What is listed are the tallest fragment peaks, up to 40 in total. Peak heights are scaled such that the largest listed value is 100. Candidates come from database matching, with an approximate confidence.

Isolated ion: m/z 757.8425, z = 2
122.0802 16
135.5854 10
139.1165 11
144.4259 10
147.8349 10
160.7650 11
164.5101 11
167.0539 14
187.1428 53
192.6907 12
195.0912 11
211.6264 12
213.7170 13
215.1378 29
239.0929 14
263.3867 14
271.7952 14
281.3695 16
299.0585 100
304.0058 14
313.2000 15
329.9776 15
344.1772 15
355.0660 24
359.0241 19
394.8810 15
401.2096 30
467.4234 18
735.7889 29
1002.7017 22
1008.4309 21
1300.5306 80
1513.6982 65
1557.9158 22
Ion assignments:
y3 401.2096
y8 1008.4309
y10 1300.5306
b2 215.1378
b3 344.1772
a2 187.1428
Possible peptides:
#1 TIEYQYSNDPER: 0.90
Mods: none
Mass error: +1.3 ppm
Cleavages seen: 4 of 11
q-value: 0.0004
Stretches of unproven order: T1-I2, Q5-D9, P10-R12

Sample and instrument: Derived from Arabidopsis thaliana. Co-immunoprecipitation with anti-YFP beads coupled to shotgun proteomics was used to identify proteins bound to the plastid protein MKIP1 in Arabidopsis lines expressing MKIP1-YFP, with untransformed wild-type (Col-0) plants as controls. Three independent experiments with multiple replicate plants were analysed separately. Soluble leaf proteins immunoprecipitated with anti-YFP µMACS beads; TCA precipitation, microwave trypsin digestion, optional Phoenix cleanup; nanoAcquity C18 90-min gradient, Q Exactive DDA top12 HCD; MaxQuant. Recorded for this sample: strain: Col-0; extract: anti-YFP co-immunoprecipitate. Protease for the digest: trypsin. The spectra were recorded on Q Exactive. Fragment peaks have been charge-reduced to 1+ wherever their charge could be determined.